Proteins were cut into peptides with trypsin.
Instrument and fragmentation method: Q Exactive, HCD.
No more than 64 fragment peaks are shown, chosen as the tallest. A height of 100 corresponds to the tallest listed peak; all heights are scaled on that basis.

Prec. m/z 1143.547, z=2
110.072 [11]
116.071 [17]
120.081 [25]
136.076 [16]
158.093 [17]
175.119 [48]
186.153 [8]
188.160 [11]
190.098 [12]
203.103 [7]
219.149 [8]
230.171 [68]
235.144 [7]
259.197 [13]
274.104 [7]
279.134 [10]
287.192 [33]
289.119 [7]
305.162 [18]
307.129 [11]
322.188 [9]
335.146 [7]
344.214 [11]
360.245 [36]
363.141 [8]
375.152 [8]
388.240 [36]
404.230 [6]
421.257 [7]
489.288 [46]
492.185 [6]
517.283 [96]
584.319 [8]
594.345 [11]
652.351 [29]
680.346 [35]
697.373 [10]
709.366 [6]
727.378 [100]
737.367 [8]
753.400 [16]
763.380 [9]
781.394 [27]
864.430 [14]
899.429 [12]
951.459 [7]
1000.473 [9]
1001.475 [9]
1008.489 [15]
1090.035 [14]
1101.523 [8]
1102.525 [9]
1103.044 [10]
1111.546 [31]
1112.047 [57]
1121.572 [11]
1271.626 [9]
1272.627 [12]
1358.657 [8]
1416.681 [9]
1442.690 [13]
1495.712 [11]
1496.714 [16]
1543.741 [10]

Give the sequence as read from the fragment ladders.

Neutral mass 2285.079 Da (precursor m/z 1143.547, 2+).

The y-ion series, read from the C-terminus, with a start of 19.018 (water plus a proton):
y1 175.119: +156.101 = R
y2 322.188: +147.069 = F
y3 421.257: +99.069 = V
y4 584.319: +163.062 = Y
y5 727.378: +143.059 = E(+14.02)
y7 899.429: +172.051 = possibly D + G (order not shown)
y8 1000.473: +101.044 = T
y9 1101.523: +101.050 = T
y11 1271.626: +170.103 = possibly A + V, or G + L/I (order not shown)
y12 1358.657: +87.031 = S
From: last y ion; to: whole peptide (MH+); difference: 927.43 = an unread stretch

b series, N-terminal residue first, counted from a proton (1.007):
b1 287.192: +286.185 = G with the terminal +229.16
b2 388.240: +101.048 = T
b3 517.283: +129.043 = E
b4 680.346: +163.063 = Y
b5 781.394: +101.048 = T

From b 781.394, y 1358.657 and the neutral mass: 147.04 = M(+15.99)

So far the sequence reads (tmt)-GTEYTM(ox)S{170.103}TT{172.051}E(me)YVFR, with masses in place of the unread parts.

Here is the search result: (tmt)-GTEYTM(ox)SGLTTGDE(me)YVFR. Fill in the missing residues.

- GL: calculated 170.106, observed 170.103
- GD: calculated 172.048, observed 172.051
Peptide mass: 2285.072 Da (calculated).

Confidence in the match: 90%
Labelled peaks: immonium F (120.081), immonium Y (136.076), y1-NH3 (158.093), y1 (175.119), int TT (203.103), tag ion (230.171), a1 (259.197), int TGD (274.104), int E(me)Y-CO (279.134), b1 (287.192), int E(me)Y-H2O (289.119), y2-NH3 (305.162), int E(me)Y (307.129), y2 (322.188), a2 (360.245), int TTGD (375.152), b2 (388.240), y3-NH3 (404.230), y3 (421.257), a3 (489.288), b3 (517.283), y4 (584.319), a4 (652.351), b4 (680.346), y5-H2O (709.366), y5 (727.378), a5 (753.400), b5-H2O (763.380), b5 (781.394), b6-CH4SO (864.430), y7 (899.429), b7-CH4SO (951.459), y8 (1000.473), y8 isotope (1001.475), b8-CH4SO (1008.489), y9 (1101.523), y9 isotope (1102.525), prec-CH4SO 2+ (1111.546), prec-CH4SO 2+ isotope (1112.047), b9-CH4SO (1121.572), y11 (1271.626), y11 isotope (1272.627), y12 (1358.657), b13-CH4SO (1495.712), b13-CH4SO isotope (1496.714)